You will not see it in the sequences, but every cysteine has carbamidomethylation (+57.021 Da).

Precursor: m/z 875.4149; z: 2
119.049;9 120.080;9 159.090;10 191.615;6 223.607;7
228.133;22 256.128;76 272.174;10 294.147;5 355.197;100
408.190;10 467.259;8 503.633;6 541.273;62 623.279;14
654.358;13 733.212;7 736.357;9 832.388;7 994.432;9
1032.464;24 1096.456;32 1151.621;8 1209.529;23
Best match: [Formyl]-NIVWIAECISQNM[Oxidation]K
Reliability: probable
PTMs: formylation on the N-terminus and oxidation on M13
Chemical formula: C75H120N20O24S2
Intensity explained: 66%
Bonds covered: 8 of 13
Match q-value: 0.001
Protein: V-type proton ATPase subunit d (vatD-1, P54641)
Organism: Dictyostelium discoideum
Matched peaks:
mz,ion
159.090,imm. W
228.133,a2
256.128,b2
294.147,y2
355.197,b3
408.190,y3
541.273,b4
623.279,y5
654.358,b5
736.357,y6

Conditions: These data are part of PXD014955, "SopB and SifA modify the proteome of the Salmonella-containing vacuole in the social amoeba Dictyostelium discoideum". Species in the dataset: Dictyostelium discoideum and Salmonella enterica subsp. enterica serovar Typhimurium str. 14028S. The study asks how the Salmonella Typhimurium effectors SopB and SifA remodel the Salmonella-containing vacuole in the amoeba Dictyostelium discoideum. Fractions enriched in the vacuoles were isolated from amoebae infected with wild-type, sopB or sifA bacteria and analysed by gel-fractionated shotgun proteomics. Conditions of this sample: fraction: gel slice 7. Digestion: trypsin. Spectra were acquired by HCD fragmentation; the instrument was Q Exactive.